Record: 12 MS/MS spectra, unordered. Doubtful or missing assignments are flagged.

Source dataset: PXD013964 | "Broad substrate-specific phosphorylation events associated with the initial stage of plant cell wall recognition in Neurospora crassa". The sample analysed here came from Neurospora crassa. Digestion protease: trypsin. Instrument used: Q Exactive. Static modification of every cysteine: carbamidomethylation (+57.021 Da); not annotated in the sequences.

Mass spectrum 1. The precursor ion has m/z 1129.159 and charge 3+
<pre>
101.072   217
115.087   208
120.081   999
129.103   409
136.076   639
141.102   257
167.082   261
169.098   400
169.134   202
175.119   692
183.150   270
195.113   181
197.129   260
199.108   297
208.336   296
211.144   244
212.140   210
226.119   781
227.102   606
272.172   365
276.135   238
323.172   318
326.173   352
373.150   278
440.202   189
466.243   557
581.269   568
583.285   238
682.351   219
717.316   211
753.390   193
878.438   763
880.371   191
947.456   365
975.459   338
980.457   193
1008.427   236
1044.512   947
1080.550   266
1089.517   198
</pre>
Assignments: 101.07 (a2+); 120.08 (imm. F); 136.08 (imm. Y); 141.10 (AP-CO internal); 169.10 (AP internal); 175.12 (y1+); 195.11 (PP internal); 199.11 (TP internal); 226.12 (b3+); 276.14 (FQ internal); 323.17 (b4+); 466.24 (y3+); 581.27 (y4+); 878.44 (y7+); 947.46 (y8-H3PO4+); 1008.43 (b9+); 1044.51 (y9-H3PO4+)
Proposed peptide: GAPPMNNYYPAGM[Oxidation]PAGFGGFQTPS[Phospho]PSIDQYR at M+1, probable
Molecular formula: C148H211N38O48PS2

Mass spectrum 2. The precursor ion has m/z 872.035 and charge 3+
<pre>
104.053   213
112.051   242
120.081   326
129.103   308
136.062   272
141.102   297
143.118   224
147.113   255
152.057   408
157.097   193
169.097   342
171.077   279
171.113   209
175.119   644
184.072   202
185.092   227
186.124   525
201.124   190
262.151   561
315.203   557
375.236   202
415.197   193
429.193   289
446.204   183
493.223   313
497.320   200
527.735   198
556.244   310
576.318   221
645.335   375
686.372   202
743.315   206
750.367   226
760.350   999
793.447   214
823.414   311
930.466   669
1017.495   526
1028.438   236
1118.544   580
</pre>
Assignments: 120.08 (imm. F); 141.10 (PA-CO internal); 143.12 (AV-CO internal); 157.10 (a2+); 169.10 (PA internal); 171.11 (AV internal); 175.12 (y1+); 185.09 (b2+); 201.12 (VT internal); 262.15 (y2+); 375.24 (y3+); 446.20 (b4+); 645.34 (y6-H3PO4+); 743.32 (y6+); 930.47 (y9-H3PO4+); 1017.50 (y10-H3PO4+); 1028.44 (y9+); 1118.54 (y11-H3PO4+)
Proposed peptide: SPFNSSAS[Phospho]PAGSGAVTSGLDS[Phospho]SNLSR at M+1, uncertain; SPFNSS[Phospho]ASPAGSGAVTSGLDS[Phospho]SNLSR at M+1, outside chance; SPFNSSAS[Phospho]PAGSGAVTSGLDSS[Phospho]NLSR at M+1, outside chance; SPFNS[Phospho]SASPAGSGAVTSGLDS[Phospho]SNLSR at M+1, outside chance

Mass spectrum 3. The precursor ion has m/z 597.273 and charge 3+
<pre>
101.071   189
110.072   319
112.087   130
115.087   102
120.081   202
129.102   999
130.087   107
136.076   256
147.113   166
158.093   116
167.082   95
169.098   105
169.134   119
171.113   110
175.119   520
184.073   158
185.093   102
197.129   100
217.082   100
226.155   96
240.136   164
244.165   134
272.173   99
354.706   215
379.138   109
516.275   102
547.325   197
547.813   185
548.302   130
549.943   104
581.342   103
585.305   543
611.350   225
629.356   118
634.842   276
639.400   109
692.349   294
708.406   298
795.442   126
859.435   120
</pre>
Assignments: 110.07 (imm. H); 112.09 (imm. R-NH3); 158.09 (y1-NH3+); 175.12 (y1+); 585.31 (y11++); 634.84 (y12++); 692.35 (y13++); 859.44 (y8+)
Proposed peptide: TS[Phospho]HDVPGRPSPTSNTR at M+1, uncertain; T[Phospho]SHDVPGRPSPTSNTR at M+1, uncertain

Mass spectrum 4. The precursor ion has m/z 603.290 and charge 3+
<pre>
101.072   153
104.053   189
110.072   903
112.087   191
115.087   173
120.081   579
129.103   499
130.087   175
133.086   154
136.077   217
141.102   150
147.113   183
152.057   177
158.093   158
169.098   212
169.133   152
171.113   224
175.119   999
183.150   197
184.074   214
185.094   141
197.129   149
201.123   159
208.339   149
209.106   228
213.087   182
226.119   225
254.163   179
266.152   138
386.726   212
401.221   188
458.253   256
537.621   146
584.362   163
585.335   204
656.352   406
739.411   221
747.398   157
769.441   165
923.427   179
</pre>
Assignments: 101.07 (a1+); 112.09 (imm. R-NH3); 158.09 (y1-NH3+); 175.12 (y1+); 458.25 (y3+); 656.35 (y5+); 747.40 (y13-H3PO4++); 769.44 (y6+)
Proposed peptide: QSS[Phospho]SSRLPDLPTPWR at M+1, outside chance; QSSSS[Phospho]RLPDLPTPWR at M+1, outside chance; QSSS[Phospho]SRLPDLPTPWR at M+1, outside chance; QS[Phospho]SSSRLPDLPTPWR at M+1, outside chance

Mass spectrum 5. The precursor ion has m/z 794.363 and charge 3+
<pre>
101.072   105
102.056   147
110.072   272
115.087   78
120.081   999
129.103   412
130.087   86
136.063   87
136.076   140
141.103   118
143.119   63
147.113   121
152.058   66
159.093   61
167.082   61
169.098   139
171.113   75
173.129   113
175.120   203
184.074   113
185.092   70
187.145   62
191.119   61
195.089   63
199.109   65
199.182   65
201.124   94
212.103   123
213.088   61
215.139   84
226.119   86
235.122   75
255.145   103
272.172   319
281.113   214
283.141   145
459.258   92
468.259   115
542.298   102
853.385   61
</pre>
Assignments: 102.06 (imm. E); 110.07 (imm. H); 129.10 (y1-H2O+); 130.09 (y1-NH3+); 147.11 (y1+); 195.09 (b2+); 459.26 (y5+); 542.30 (y6-H3PO4+); 853.39 (b8+)
Proposed peptide: HGIAESEEEASASSNLKT[Phospho]PAGSK at M+1, uncertain

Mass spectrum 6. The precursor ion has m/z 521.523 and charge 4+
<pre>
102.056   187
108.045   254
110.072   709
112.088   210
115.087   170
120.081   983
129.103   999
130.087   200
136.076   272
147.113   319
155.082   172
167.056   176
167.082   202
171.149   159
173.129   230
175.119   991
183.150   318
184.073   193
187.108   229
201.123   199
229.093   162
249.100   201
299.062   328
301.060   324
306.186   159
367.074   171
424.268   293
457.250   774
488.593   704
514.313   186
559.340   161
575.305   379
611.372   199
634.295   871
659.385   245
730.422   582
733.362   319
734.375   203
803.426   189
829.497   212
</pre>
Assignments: no assignments
Proposed peptide: no confident match

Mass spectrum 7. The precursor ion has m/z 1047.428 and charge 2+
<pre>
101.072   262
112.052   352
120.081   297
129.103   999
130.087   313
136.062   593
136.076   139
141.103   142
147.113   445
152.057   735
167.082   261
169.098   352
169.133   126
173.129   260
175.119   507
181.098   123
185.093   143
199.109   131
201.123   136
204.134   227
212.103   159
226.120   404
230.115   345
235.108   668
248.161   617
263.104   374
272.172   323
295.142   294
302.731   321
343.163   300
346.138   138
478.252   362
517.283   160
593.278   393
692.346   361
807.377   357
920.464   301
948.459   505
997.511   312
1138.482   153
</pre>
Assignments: 101.07 (imm. Q); 120.08 (imm. F); 129.10 (y1-H2O+); 130.09 (y1-NH3+); 147.11 (y1+); 235.11 (a2+); 248.16 (y2+); 263.10 (b2+); 346.14 (b3-H2O+); 478.25 (y4+); 593.28 (y5+); 692.35 (y6+); 807.38 (y7+); 920.46 (y8+)
Proposed peptide: DFTQNSES[Phospho]GQLDVDTETK, uncertain; DFTQNS[Phospho]ESGQLDVDTETK, outside chance; DFT[Phospho]QNSESGQLDVDTETK, outside chance

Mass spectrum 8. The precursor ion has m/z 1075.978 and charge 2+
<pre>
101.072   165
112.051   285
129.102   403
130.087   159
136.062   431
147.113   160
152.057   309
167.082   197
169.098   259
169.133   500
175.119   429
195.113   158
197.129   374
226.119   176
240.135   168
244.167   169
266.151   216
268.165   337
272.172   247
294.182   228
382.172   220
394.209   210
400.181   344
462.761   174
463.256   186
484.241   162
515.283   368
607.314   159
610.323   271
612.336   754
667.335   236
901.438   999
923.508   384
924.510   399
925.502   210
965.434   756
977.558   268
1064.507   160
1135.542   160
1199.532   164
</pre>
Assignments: 129.10 (y1-H2O+); 130.09 (y1-NH3+); 147.11 (y1+); 268.17 (PLG internal); 400.18 (b5-H3PO4+); 463.26 (y5+); 607.31 (y7+); 610.32 (b7-H3PO4+); 667.34 (b8-H3PO4+); 901.44 (y11-CH4SO+); 965.43 (y11+); 1064.51 (y12-CH4SO+); 1135.54 (y13-CH4SO+); 1199.53 (y13+)
Proposed peptide: TGSAT[Phospho]PLGSVAYPGGM[Oxidation]SGGTGTK at M+1, favoured; T[Phospho]GSATPLGSVAYPGGM[Oxidation]SGGTGTK at M+1, outside chance

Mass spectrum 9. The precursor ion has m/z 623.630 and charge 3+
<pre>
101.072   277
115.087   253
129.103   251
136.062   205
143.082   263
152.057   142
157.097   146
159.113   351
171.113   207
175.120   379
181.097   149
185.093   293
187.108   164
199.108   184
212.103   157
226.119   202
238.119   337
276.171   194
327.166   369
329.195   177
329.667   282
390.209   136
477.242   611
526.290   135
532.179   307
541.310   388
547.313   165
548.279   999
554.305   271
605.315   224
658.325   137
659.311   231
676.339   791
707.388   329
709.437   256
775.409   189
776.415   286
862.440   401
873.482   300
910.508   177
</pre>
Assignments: 101.07 (imm. Q); 115.09 (a2+); 143.08 (b2+); 157.10 (PS-CO internal); 159.11 (SV-CO internal); 171.11 (TP-CO internal); 175.12 (y1+); 181.10 (TP-H2O internal); 185.09 (PS internal); 187.11 (SV internal); 199.11 (TP internal); 226.12 (b3-H2O+); 327.17 (b4-H2O+); 329.67 (y6-H2O++); 390.21 (y3+); 477.24 (y4+); 548.28 (y5+); 658.33 (y6-H2O+); 659.31 (y6-NH3+); 676.34 (y6+); 775.41 (y7+); 862.44 (y8+)
Proposed peptide: AATTPSS[Phospho]PTISVQASTNR, uncertain; AATT[Phospho]PSSPTISVQASTNR, outside chance; AAT[Phospho]TPSSPTISVQASTNR, outside chance; AATTPS[Phospho]SPTISVQASTNR, outside chance

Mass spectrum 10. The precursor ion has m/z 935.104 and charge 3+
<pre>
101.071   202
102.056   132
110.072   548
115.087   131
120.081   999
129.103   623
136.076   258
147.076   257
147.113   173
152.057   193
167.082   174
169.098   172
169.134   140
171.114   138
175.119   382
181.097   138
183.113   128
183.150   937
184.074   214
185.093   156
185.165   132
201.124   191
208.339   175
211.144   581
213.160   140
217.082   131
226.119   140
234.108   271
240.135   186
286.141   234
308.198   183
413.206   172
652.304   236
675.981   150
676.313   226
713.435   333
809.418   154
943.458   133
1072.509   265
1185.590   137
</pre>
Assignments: no assignments
Proposed peptide: no confident match

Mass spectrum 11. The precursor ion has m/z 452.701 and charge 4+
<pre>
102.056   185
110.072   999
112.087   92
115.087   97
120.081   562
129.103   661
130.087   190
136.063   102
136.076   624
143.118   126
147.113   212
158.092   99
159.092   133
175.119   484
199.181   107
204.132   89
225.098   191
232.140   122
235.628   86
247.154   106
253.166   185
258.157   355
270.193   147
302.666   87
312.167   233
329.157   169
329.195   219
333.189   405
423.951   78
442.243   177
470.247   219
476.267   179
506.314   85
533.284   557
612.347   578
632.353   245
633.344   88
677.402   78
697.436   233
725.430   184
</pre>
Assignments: 102.06 (imm. E); 110.07 (imm. H); 112.09 (imm. R-NH3); 136.08 (imm. Y); 158.09 (y1-NH3+); 175.12 (y1+); 204.13 (b3++); 232.14 (y2+); 235.63 (y4++); 253.17 (b2-NH3+); 270.19 (b2+); 302.67 (b5-H3PO4++); 333.19 (y3+); 470.25 (y4+)
Proposed peptide: IRHS[Phospho]QETENYHTGR, favoured; IRHSQET[Phospho]ENYHTGR, outside chance

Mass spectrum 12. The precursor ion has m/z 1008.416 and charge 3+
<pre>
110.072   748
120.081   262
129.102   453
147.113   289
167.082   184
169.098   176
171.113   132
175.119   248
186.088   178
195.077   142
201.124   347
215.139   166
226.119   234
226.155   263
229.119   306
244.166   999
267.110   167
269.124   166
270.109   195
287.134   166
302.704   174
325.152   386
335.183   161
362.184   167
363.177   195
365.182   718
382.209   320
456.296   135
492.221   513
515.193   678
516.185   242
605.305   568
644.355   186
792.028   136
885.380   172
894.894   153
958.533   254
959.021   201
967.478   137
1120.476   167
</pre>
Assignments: 110.07 (imm. H); 129.10 (y1-H2O+); 147.11 (y1+); 186.09 (b2+); 226.12 (PGA internal); 226.16 (y2-H2O+); 244.17 (y2+); 269.12 (b3-H2O+); 270.11 (b3-NH3+); 287.13 (b3+); 363.18 (PGAH internal); 492.22 (PGAHE internal); 515.19 (b5-H2O+); 516.19 (b5-NH3+); 605.31 (PGAHEL internal); 1120.48 (b11-NH3+)
Proposed peptide: QGTMDPGAHELPGSDTEDHYSDAISS[Phospho]PK at M+1, outside chance; QGTMDPGAHELPGS[Phospho]DTEDHYSDAISSPK at M+1, outside chance; QGTMDPGAHELPGSDT[Phospho]EDHYSDAISSPK at M+1, outside chance